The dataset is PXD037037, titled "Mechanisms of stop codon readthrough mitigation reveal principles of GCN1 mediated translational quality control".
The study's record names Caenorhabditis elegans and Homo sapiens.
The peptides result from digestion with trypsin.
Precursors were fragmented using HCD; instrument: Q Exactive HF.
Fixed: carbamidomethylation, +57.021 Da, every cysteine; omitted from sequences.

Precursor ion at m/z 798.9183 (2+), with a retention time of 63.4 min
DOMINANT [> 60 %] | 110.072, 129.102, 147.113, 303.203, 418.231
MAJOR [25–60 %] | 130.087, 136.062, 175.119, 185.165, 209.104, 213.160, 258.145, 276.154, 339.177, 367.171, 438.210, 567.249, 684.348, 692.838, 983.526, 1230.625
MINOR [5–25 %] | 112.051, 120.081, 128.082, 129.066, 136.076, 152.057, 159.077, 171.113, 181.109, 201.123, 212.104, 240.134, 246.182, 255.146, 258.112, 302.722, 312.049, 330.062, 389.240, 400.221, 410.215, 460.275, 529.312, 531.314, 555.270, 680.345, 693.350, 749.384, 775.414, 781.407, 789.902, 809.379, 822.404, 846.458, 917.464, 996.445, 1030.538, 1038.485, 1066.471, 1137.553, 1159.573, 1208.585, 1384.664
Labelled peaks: 147.11 (y1 +K), 276.15 (y2 +E), 389.24 (y3 +L), 460.28 (y4 +A), 775.41 (y7 +SEV), 846.46 (y8 +A), 983.53 (y9 +H), 1384.66 (y13), 692.84 (y13^2), 749.38 (y14^2 +L), 213.16 (b2 +VL), 822.40 (b8), 1038.49 (b10 +SE), 1137.55 (b11 +V), 1208.59 (b12 +A), 129.10 (y1-18), 130.09 (y1-17), 258.15 (y2-18), 185.17 (a2), 789.90 (parent-18^2), 110.07 (imm(H))
Putative peptide: VLSDAQHASEVALEK
Posterior probability: 99%
Molecular formula: C68H113N19O25
Calculated mass: 1595.8155 Da
Explained intensity: 43%
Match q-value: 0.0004
Source protein: Peptidase_M16 domain-containing protein (ucr-2.1, G5EDD1)
Protein's organism: Caenorhabditis elegans
Neutral mass: 1595.822 Da